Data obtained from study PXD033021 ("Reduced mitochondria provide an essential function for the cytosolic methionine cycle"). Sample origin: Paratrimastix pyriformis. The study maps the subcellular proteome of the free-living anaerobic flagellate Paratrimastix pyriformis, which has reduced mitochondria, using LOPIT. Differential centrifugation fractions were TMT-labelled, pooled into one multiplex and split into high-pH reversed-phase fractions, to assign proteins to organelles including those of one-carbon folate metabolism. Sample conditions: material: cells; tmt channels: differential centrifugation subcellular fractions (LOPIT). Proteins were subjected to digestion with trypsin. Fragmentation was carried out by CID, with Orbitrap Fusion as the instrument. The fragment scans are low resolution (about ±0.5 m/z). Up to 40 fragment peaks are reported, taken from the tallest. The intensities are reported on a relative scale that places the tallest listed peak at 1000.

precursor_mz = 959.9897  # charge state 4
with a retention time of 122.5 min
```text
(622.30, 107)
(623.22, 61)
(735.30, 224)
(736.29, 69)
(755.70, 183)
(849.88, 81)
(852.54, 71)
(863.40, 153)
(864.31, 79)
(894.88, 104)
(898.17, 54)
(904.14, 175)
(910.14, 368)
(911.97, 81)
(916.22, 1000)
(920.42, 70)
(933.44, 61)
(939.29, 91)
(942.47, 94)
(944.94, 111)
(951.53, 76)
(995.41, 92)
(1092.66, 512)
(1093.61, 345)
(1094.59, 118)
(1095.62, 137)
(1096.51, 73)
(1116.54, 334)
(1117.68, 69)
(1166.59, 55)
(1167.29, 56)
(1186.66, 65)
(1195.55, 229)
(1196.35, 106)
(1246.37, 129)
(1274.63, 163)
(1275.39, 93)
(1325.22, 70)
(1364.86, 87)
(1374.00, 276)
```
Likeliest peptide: [TMT6plex]-NFMIQGGDPTGTGTGGESIYDGK[TMT6plex]PFPIELHSR
Certainty: good
Modified residues: a TMT 6/10/11-plex tag on the N-terminus and a TMT 6/10/11-plex tag on K23
Theoretical neutral mass: 3835.9245 Da
Explained intensity: 60%
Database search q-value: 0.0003
Protein: Peptidyl-prolyl cis-trans isomerase CYP57 (PAPYR_8161, A0ABQ8UCT5)
Location: 218-249
Protein's organism: Paratrimastix pyriformis
Observed mass: 3835.930 Da
Ions assigned:
```text
(622.30, 107) (b3)
(623.22, 61) (?)
(735.30, 224) (b4)
(736.29, 69) (b4 13C)
(755.70, 183) (y11^2)
(849.88, 81) (y22^3)
(852.54, 71) (?)
(863.40, 153) (b5)
(864.31, 79) (b5 13C)
(894.88, 104) (?)
(898.17, 54) (?)
(904.14, 175) (?)
(910.14, 368) (?)
(911.97, 81) (?)
(916.22, 1000) (y24^3 or b17-H2O^2)
(920.42, 70) (b6)
(933.44, 61) (?)
(939.29, 91) (?)
(942.47, 94) (?)
(944.94, 111) (?)
(951.53, 76) (?)
(995.41, 92) (?)
(1092.66, 512) (b8)
(1093.61, 345) (b8 13C)
(1094.59, 118) (?)
(1095.62, 137) (y9)
(1096.51, 73) (y9 13C)
(1116.54, 334) (y18^2 or y30^3)
(1117.68, 69) (?)
(1166.59, 55) (y19^2)
(1167.29, 56) (?)
(1186.66, 65) (?)
(1195.55, 229) (y20^2)
(1196.35, 106) (?)
(1246.37, 129) (?)
(1274.63, 163) (y22^2)
(1275.39, 93) (?)
(1325.22, 70) (?)
(1364.86, 87) (?)
(1374.00, 276) (?)
```